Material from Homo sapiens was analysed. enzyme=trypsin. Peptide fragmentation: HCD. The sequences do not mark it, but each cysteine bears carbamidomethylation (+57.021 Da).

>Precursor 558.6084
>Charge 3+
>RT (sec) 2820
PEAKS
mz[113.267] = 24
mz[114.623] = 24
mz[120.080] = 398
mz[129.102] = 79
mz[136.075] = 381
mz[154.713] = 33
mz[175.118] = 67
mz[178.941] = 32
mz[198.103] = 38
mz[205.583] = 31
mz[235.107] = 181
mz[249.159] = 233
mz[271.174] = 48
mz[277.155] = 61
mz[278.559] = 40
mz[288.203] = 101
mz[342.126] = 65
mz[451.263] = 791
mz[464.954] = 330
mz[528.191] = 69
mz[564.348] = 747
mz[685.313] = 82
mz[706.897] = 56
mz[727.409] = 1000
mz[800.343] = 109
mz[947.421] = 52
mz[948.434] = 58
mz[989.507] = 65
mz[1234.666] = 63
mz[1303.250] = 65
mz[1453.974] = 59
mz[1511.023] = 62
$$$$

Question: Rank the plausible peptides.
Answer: GSKPEDAN[+0.9840]FYLYLR [99%]

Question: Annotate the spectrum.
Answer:
120.080	immonium F
136.075	immonium Y
175.118	y1
249.159	internal YL-28
271.174	y2-17
277.155	internal YL
288.203	y2
342.126	internal PED
451.263	y3
528.191	internal PEDAN[+0.9840]
564.348	y4
685.313	b7
727.409	y5
800.343	b8
989.507	y7